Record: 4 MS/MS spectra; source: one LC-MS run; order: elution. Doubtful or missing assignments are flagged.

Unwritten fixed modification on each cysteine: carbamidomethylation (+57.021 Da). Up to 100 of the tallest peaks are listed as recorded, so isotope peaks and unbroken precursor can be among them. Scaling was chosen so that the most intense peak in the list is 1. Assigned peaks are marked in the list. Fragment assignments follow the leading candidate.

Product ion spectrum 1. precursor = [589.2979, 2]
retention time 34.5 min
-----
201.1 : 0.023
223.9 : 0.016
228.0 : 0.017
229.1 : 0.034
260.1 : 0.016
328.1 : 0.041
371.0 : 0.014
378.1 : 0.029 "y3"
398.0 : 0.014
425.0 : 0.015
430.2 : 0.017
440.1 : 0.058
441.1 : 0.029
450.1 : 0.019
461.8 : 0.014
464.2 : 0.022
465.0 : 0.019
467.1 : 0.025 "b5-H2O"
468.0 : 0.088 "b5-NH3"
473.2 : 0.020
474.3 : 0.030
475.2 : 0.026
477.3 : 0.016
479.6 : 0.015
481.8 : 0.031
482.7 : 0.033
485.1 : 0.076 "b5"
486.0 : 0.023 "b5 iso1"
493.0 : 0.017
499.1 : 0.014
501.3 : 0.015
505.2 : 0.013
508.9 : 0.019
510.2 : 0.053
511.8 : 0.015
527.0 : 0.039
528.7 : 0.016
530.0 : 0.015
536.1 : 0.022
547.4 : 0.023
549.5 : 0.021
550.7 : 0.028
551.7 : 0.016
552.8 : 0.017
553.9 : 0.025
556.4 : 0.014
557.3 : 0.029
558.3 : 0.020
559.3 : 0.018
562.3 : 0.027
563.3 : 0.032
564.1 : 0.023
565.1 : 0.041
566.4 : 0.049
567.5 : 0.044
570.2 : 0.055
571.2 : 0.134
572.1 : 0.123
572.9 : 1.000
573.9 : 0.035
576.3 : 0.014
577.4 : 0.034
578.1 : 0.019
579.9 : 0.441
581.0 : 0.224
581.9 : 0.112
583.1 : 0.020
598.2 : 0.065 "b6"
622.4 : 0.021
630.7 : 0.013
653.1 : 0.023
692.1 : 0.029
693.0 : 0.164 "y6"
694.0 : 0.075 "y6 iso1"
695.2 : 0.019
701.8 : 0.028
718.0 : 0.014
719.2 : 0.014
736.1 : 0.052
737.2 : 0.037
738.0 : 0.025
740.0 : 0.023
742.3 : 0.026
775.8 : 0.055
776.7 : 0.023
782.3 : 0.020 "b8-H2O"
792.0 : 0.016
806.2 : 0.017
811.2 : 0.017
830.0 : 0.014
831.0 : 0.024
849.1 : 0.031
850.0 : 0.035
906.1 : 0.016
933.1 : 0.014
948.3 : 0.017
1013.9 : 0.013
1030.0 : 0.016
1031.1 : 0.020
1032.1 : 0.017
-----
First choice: GTLNVLN(deam)SCAK
Match probability: 95%
Elemental formula: C48H84N14O18S; Calculated monoisotopic mass: 1176.5809 Da; Bonds covered: 3 of 10

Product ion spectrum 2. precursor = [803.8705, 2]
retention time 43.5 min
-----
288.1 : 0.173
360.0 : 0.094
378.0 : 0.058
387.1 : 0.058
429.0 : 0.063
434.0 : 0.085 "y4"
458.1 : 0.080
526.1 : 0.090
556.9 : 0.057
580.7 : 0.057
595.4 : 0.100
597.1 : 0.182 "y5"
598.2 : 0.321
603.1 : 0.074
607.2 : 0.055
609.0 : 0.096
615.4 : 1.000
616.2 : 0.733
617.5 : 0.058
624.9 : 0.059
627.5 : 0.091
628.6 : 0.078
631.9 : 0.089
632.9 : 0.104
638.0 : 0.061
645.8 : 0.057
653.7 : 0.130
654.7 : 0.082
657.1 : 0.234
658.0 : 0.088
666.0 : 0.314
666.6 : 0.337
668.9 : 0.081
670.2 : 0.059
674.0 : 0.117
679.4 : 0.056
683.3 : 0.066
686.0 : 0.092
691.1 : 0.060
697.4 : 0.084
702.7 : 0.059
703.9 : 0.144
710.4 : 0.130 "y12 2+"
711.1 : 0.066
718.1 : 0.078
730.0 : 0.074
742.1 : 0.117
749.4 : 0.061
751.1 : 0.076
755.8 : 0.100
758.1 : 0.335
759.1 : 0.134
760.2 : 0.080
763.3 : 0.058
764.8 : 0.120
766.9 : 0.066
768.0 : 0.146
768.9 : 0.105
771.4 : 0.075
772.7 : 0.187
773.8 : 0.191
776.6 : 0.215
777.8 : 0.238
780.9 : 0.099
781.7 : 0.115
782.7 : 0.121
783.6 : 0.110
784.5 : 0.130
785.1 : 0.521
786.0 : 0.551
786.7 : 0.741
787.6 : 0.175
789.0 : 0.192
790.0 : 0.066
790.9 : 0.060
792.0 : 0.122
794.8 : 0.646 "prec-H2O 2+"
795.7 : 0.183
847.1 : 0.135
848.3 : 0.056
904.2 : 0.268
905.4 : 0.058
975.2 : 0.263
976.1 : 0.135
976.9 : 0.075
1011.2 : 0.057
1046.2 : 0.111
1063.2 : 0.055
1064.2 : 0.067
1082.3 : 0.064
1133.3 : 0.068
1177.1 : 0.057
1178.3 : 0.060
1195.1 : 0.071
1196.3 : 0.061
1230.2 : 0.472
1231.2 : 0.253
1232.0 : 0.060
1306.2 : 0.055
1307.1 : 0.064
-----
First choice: GEIENSESYYSSLK at M+1
Match probability: 80%

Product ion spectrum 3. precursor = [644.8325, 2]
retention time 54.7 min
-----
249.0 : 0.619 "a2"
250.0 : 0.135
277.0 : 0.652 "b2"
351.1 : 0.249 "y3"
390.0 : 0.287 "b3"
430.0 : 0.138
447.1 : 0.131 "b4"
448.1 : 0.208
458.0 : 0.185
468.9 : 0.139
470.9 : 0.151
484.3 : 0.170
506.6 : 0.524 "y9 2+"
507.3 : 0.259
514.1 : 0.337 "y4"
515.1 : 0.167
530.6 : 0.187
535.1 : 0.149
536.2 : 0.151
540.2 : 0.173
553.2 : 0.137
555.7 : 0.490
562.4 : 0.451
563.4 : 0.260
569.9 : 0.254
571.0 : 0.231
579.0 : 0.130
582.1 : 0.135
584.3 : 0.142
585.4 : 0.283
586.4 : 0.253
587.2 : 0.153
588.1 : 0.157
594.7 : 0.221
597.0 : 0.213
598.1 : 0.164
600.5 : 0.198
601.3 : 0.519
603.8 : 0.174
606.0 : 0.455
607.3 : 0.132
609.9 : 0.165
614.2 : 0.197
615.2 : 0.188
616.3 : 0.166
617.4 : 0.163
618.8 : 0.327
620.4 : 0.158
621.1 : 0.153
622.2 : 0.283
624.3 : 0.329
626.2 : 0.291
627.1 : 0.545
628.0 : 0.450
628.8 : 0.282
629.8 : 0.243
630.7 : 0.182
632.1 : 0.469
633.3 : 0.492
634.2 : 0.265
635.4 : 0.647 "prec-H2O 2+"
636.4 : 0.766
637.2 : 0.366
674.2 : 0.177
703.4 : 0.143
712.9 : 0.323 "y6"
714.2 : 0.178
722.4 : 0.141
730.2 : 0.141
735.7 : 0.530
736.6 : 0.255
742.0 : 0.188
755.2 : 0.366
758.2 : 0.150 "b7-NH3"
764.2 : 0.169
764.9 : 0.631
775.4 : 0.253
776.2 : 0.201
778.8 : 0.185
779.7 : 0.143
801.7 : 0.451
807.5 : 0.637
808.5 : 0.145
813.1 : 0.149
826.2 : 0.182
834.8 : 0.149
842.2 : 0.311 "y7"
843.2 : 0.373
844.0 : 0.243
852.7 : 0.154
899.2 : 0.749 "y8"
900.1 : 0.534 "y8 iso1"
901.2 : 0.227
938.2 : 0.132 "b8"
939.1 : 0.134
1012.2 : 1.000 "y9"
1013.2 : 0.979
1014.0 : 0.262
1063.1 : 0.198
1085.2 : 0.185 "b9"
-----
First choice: YLLGEQAYFGK
Match probability: 99%
Elemental formula: C62H89N13O17; Calculated monoisotopic mass: 1287.6499 Da; Bonds covered: 7 of 10

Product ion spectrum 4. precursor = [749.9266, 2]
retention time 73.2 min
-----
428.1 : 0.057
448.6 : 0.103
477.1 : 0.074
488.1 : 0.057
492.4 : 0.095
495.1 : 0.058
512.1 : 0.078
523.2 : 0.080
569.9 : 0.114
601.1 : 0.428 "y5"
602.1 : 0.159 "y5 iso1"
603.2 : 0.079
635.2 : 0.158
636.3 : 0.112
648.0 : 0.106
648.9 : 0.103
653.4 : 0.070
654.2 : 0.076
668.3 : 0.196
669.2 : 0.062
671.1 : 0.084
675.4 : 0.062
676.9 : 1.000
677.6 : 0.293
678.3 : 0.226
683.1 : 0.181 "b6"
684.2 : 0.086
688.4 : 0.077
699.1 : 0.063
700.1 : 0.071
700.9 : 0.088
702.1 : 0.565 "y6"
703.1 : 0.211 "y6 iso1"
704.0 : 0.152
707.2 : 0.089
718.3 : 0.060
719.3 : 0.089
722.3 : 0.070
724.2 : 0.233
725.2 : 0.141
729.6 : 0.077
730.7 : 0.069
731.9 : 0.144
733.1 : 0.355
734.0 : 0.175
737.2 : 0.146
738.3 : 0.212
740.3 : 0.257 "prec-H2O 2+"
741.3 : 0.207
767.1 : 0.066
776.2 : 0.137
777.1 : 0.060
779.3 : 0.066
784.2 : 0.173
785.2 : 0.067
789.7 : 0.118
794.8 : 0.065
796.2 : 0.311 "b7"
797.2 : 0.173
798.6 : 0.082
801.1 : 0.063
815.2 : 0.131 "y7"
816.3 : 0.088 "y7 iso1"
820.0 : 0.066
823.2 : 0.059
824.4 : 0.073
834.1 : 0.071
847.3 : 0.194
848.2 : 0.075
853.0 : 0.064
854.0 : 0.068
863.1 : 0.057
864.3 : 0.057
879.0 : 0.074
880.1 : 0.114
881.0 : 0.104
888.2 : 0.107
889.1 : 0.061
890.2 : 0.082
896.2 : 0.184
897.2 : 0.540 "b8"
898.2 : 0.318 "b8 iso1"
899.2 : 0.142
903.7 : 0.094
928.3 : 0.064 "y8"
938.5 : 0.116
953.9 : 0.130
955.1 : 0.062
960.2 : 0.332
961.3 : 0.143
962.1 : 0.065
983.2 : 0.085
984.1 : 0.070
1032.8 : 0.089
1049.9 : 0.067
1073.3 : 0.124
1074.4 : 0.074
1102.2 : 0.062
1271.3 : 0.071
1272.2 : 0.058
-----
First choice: LIDLDLLTPEEVK at M+1
Match probability: 35%
Next best: VPTVDVSVVDLTVR (confidence 15%)
Another sequence also explains some of the peaks.

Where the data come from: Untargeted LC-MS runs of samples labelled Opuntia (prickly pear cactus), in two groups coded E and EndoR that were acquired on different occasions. Enzyme used for proteolysis: trypsin. Fragmented by CID. Fragment tolerance: 0.5 m/z.